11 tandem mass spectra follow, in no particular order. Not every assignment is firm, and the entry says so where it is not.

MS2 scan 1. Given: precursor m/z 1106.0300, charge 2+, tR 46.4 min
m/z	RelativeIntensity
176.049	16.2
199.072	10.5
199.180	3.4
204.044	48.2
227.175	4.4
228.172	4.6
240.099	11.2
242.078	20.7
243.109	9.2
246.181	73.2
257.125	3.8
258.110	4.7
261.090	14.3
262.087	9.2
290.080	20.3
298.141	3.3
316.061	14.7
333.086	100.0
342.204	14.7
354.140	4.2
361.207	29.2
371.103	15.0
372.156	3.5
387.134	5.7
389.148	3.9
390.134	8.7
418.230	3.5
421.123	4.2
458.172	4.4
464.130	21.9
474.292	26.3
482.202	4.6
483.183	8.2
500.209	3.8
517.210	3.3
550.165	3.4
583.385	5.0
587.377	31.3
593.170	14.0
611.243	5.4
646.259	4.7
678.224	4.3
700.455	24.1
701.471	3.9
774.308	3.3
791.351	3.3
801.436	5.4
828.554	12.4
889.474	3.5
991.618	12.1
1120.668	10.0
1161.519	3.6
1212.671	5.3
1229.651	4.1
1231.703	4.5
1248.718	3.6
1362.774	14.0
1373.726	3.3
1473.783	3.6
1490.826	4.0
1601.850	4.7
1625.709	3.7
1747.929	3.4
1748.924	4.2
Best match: [Carbamyl]-C[Carbamidomethyl]EMEQQNQEYKILLDVK, probability 0.99
Bonds covered: 15 of 16
Peak identities: 246.181 y2; 361.207 y3; 474.292 y4; 587.377 y5; 700.455 y6; 828.554 y7; 991.618 y8; 1120.668 y9; 1248.718 y10; 1362.774 y11; 1490.826 y12; 1747.929 y14; 204.044 b1; 333.086 b2; 464.130 b3; 593.170 b4; 228.172 y2-H2O; 1231.703 y10-NH3; 1473.783 y12-NH3; 1601.850 y13-NH3; 801.436 y13-NH3++; 176.049 a1; 199.180 int(IL-CO); 227.175 int(IL); 240.099 int(EQ-H2O); 243.109 int(QN); 257.125 int(QQ); 258.110 int(EQ); 261.090 int(EM); 342.204 int(LLD); 389.148 int(MEQ); 390.134 int(EME); 500.209 int(EQQN); 517.210 int(MEQQ); 1748.924 y14 13C

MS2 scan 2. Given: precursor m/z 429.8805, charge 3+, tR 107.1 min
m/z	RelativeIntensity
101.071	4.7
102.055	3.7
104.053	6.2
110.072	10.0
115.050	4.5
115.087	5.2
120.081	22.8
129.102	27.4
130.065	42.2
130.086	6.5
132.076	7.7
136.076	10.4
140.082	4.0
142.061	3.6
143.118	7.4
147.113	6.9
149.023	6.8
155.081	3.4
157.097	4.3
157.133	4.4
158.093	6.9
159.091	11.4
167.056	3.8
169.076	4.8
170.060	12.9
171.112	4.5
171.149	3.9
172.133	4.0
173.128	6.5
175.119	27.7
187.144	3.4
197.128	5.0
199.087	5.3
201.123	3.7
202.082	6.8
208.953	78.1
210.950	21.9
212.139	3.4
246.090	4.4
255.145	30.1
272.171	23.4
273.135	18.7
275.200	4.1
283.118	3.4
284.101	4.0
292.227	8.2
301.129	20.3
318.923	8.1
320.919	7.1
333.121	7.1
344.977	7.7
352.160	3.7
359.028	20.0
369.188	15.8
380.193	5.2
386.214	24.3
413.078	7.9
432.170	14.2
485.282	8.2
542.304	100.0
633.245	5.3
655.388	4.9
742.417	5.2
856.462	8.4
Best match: NWMNSLGVNPR, probability 0.99
Bonds covered: 9 of 10; Protein match: Plastin-2 (LCP1, P13796)
Peak identities: 175.119 y1; 272.171 y2; 386.214 y3; 485.282 y4; 542.304 y5; 655.388 y6; 742.417 y7; 856.462 y8; 301.129 b2; 432.170 b3; 633.245 b5; 158.093 y1-NH3; 255.145 y2-NH3; 369.188 y3-NH3; 283.118 b2-H2O; 284.101 b2-NH3; 273.135 a2; 129.102 int(GV-CO); 143.118 int(LG-CO); 157.097 int(GV); 171.112 int(LG); 173.128 int(SL-CO); 201.123 int(SL); 202.082 int(NS); 246.090 int(MN); 333.121 int(MNS); 104.053 imm M; 159.091 imm W

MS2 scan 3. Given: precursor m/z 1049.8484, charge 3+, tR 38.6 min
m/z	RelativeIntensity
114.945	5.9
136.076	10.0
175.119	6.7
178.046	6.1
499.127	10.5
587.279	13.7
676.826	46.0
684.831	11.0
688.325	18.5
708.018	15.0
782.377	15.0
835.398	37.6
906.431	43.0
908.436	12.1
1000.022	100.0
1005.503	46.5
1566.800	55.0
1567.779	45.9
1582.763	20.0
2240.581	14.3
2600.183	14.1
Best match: [Carbamyl]-N[Deamidated]GRVEIIANDQGNRITPSYVAFTPEGER, probability 0.70 or [Carbamyl]-NGRVEIIAN[Deamidated]DQGNRITPSYVAFTPEGER, probability 0.05 or [Carbamyl]-NGRVEIIANDQGN[Deamidated]RITPSYVAFTPEGER, probability 0.05 or [Carbamyl]-NGRVEIIANDQ[Deamidated]GNRITPSYVAFTPEGER, probability 0.05
The peaks do not settle the modification site.
Protein match: Endoplasmic reticulum chaperone BiP (HSPA5, P11021)
Peak identities under the best match: 175.119 y1; 587.279 y5; 688.325 y6; 835.398 y7; 906.431 y8; 1005.503 y9; 676.826 y12++; 1566.800 y14; 782.377 b14-H2O++; 136.076 imm Y

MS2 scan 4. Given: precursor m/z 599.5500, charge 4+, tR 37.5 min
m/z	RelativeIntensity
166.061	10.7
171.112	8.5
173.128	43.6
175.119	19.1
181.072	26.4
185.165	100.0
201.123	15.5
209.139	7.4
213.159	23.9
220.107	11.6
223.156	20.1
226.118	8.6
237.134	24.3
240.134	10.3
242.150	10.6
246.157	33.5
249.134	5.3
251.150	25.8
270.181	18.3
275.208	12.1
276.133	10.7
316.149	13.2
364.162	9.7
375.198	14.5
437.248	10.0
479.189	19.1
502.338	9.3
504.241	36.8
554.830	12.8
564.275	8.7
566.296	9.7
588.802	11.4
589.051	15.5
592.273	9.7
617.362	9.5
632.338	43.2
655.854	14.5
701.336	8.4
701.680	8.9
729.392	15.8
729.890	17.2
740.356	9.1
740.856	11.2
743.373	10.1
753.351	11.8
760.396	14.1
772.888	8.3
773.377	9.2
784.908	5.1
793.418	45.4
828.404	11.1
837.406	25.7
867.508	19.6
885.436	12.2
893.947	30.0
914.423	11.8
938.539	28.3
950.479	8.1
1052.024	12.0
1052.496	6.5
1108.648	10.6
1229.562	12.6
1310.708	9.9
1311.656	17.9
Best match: [Carbamyl]-HLSDIIEEREQELQKEEAR, probability 0.99
Bonds covered: 11 of 18; Protein match: Spectrin alpha chain, erythrocytic 1 (SPTA1, P02549)
Peak identities: 175.119 y1; 246.157 y2; 375.198 y3; 504.241 y4; 632.338 y5; 760.396 y6; 437.248 y7++; 772.888 y12++; 837.406 y13++; 893.947 y14++; 181.072 b1; 743.373 y6-NH3; 828.404 y13-H2O++; 885.436 y14-NH3++; 753.351 b12-NH3++; 316.149 int(LSD)

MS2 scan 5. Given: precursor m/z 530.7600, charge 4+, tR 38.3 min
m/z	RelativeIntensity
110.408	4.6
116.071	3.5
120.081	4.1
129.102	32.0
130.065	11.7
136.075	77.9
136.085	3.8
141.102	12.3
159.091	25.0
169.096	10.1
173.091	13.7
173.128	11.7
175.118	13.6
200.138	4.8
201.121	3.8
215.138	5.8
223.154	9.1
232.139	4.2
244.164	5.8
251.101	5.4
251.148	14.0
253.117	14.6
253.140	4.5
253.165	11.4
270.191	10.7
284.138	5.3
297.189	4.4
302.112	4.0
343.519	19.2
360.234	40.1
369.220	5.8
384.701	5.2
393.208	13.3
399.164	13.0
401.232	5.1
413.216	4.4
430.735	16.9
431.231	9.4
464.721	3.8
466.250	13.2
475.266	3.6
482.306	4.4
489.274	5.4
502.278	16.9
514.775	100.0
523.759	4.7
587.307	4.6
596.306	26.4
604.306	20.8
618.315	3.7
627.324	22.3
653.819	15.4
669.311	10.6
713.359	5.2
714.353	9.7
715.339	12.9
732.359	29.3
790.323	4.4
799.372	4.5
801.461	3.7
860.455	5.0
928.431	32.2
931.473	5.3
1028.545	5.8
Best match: IRMEPWDYPAKQEDKGR as its M+1 isotope, probability 0.90
Bonds covered: 15 of 16; Protein match: Small ribosomal subunit protein mS34 (MRPS34, P82930)
Peak identities: 175.118 y1; 232.139 y2; 360.234 y3; 475.266 y4; 159.091 y4+++; 604.306 y5; 732.359 y6; 860.455 y7; 430.735 y7++; 466.250 y8++; 1028.545 y9; 514.775 y9++; 343.519 y9+++; 596.306 y10++; 653.819 y11++; 669.311 y16+++; 270.191 b2; 401.232 b3; 201.121 b3++; 627.324 b5; 928.431 b7; 464.721 b7++; 714.353 y6-H2O; 715.339 y6-NH3; 587.307 y10-H2O++; 253.165 b2-NH3; 141.102 int(PA-CO); 169.096 int(PA); 200.138 int(AK); 284.138 int(PW); 297.189 int(PAK); 302.112 int(WD); 399.164 int(PWD); 136.075 imm Y

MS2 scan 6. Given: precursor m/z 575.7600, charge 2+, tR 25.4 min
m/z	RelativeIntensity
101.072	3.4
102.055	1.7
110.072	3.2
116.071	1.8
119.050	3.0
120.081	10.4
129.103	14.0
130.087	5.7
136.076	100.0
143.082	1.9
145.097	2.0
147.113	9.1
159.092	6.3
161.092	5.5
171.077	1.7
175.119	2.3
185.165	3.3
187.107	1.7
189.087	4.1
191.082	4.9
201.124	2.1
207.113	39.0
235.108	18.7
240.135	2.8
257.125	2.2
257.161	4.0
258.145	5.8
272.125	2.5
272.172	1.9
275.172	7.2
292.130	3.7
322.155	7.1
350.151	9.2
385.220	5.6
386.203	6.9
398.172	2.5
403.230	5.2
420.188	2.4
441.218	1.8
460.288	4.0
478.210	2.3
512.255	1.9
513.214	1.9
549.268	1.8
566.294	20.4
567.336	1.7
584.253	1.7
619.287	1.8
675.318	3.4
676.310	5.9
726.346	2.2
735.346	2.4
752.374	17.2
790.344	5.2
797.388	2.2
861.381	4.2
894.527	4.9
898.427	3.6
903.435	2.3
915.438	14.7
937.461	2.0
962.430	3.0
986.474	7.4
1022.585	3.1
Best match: YAYWYQQK as its M+1 isotope, probability 0.90
Bonds covered: 7 of 7
Peak identities: 147.113 y1; 275.172 y2; 403.230 y3; 566.294 y4; 752.374 y5; 915.438 y6; 986.474 y7; 235.108 b2; 398.172 b3; 584.253 b4; 129.103 y1-H2O; 130.087 y1-NH3; 257.161 y2-H2O; 258.145 y2-NH3; 385.220 y3-H2O; 386.203 y3-NH3; 549.268 y4-NH3; 735.346 y5-NH3; 207.113 a2; 257.125 int(QQ); 292.130 int(YQ); 322.155 int(YW-CO); 350.151 int(YW); 420.188 int(YQQ); 478.210 int(WYQ); 513.214 int(YWY); 101.072 imm Q; 136.076 imm Y; 159.092 imm W

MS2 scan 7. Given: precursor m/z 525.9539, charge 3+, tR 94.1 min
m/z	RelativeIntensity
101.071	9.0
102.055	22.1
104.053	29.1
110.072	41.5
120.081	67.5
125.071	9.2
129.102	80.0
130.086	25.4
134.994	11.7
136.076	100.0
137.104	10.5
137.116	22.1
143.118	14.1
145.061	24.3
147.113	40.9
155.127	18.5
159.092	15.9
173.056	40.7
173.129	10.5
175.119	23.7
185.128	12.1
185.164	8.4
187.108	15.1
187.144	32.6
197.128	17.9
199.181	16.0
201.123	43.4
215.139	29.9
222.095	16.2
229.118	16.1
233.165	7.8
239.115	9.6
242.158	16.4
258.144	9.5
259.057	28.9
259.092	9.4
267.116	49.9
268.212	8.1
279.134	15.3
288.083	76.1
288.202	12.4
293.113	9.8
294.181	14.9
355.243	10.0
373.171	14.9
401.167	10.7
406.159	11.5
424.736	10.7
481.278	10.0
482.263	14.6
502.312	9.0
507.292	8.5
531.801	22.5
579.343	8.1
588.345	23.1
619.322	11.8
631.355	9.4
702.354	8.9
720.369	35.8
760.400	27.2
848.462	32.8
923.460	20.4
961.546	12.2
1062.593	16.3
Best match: N[Deamidated]GDILTLKTHSTFK, probability 0.99
Bonds covered: 11 of 13; Protein match: Fatty acid-binding protein, heart (FABP3, P05413)
Peak identities: 147.113 y1; 294.181 y2; 482.263 y4; 619.322 y5; 720.369 y6; 848.462 y7; 424.736 y7++; 961.546 y8; 481.278 y8++; 1062.593 y9; 531.801 y9++; 588.345 y10++; 173.056 b2; 288.083 b3; 401.167 b4; 129.102 y1-H2O; 130.086 y1-NH3; 702.354 y6-H2O; 579.343 y10-H2O++; 145.061 a2; 373.171 a4; 110.072 imm H; 120.081 imm F

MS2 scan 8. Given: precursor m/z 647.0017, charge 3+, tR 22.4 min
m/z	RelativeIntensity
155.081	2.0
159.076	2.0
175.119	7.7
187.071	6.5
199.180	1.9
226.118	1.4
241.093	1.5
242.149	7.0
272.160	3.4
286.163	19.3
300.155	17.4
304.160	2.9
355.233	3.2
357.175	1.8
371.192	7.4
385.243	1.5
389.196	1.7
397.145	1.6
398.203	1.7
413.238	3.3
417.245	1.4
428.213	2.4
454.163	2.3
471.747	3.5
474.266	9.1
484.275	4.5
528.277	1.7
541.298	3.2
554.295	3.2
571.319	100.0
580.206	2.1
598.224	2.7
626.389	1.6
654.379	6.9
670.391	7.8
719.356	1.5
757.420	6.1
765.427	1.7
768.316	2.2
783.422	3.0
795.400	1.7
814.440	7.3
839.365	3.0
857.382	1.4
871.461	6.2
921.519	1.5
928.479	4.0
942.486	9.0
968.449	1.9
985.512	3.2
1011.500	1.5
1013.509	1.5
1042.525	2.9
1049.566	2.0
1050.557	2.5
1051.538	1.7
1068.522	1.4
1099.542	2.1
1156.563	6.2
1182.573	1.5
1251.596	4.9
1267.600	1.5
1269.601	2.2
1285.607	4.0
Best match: GEIIAK[Carbamyl]QGGGGGGGSVPGIER, probability 0.98
Bonds covered: 18 of 20; Protein match: Heterogeneous nuclear ribonucleoprotein M (HNRNPM, P52272)
Peak identities: 175.119 y1; 304.160 y2; 417.245 y3; 474.266 y4; 571.319 y5; 286.163 y5++; 670.391 y6; 757.420 y7; 814.440 y8; 871.461 y9; 928.479 y10; 985.512 y11; 1042.525 y12; 1099.542 y13; 1156.563 y14; 187.071 b2; 300.155 b3; 413.238 b4; 484.275 b5; 1182.573 b14; 1269.601 b15; 554.295 y5-NH3; 1267.600 y15-NH3; 719.356 y16-H2O++; 765.427 b7-H2O; 1251.596 b15-H2O; 159.076 a2; 272.160 a3; 385.243 a4; 155.081 int(PG)

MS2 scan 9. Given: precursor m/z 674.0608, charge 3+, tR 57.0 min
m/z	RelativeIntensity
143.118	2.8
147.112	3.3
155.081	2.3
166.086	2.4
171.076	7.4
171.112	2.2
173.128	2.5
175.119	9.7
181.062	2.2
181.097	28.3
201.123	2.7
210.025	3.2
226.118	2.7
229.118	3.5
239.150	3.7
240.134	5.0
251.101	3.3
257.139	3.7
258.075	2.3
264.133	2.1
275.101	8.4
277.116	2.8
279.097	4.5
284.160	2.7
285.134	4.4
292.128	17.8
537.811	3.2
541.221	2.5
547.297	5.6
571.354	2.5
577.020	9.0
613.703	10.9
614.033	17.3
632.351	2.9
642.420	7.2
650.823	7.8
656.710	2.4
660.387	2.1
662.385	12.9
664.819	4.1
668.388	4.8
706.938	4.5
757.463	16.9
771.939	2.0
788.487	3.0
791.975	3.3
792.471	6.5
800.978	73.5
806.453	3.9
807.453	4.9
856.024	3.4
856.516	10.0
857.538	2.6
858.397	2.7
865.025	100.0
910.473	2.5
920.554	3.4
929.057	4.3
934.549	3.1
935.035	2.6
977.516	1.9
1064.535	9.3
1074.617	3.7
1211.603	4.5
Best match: YQKSTELLIRKLPFQR, probability 0.99
Bonds covered: 9 of 15
Peak identities: 175.119 y1; 547.297 y4; 660.387 y5; 642.420 y10++; 706.938 y11++; 757.463 y12++; 800.978 y13++; 865.025 y14++; 577.020 y14+++; 929.057 y15++; 292.128 b2; 791.975 y13-H2O++; 792.471 y13-NH3++; 856.024 y14-H2O++; 856.516 y14-NH3++; 275.101 b2-NH3; 264.133 a2; 668.388 p-NH3+++

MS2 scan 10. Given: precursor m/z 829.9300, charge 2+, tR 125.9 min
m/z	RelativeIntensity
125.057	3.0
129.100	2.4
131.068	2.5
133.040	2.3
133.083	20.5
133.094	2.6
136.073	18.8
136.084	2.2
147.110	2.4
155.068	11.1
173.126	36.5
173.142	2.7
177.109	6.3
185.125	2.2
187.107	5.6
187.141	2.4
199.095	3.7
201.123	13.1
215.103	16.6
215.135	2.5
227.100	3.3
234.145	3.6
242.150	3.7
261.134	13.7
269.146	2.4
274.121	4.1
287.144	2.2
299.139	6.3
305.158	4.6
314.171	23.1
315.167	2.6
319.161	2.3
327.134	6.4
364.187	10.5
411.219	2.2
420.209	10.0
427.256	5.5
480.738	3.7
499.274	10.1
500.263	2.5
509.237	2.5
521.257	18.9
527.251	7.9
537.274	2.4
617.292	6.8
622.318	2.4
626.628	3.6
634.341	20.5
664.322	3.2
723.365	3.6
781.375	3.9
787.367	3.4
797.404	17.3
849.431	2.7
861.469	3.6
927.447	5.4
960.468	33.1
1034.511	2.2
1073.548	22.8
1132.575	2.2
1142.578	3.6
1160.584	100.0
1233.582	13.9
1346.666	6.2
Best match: EIQKSIYYITGESK, probability 0.90
Bonds covered: 9 of 13; Protein match: Putative heat shock protein HSP 90-beta 2 (HSP90AB2P, Q58FF8)
Peak identities: 147.110 y1; 234.145 y2; 420.209 y4; 521.257 y5; 634.341 y6; 797.404 y7; 960.468 y8; 480.738 y8++; 1073.548 y9; 537.274 y9++; 1160.584 y10; 1142.578 y10-H2O; 201.123 int(SI); 242.150 int(IQ); 299.139 int(YY-CO); 327.134 int(YY); 364.187 int(SIY); 527.251 int(SIYY); 136.073 imm Y

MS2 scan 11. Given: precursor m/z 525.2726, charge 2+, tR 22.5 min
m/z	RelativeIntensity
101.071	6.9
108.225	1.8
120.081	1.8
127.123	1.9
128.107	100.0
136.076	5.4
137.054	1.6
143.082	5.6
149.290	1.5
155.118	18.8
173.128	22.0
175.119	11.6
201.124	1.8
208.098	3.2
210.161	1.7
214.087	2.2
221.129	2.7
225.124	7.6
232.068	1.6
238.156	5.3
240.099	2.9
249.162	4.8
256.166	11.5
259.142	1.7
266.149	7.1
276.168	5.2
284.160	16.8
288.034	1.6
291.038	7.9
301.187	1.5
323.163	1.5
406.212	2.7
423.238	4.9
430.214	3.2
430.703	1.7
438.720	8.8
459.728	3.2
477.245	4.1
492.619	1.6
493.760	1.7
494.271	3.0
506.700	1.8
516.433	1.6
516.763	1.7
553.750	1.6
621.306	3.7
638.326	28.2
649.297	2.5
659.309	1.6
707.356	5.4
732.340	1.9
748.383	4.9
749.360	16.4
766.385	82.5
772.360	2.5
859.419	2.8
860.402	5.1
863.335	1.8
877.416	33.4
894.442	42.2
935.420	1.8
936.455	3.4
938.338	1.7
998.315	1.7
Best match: [Acetyl]-IQQNTFTR, probability 0.99
Bonds covered: 6 of 7
Peak identities: 175.119 y1; 276.168 y2; 423.238 y3; 638.326 y5; 766.385 y6; 894.442 y7; 284.160 b2; 259.142 y2-NH3; 406.212 y3-NH3; 749.360 y6-NH3; 877.416 y7-NH3; 438.720 y7-H2O++; 266.149 b2-H2O; 128.107 a1; 256.166 a2; 516.763 p-NH3++; 101.071 imm Q; 120.081 imm F

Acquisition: Sample organism: Homo sapiens. The protease used was trypsin. Fragmentation technique: HCD.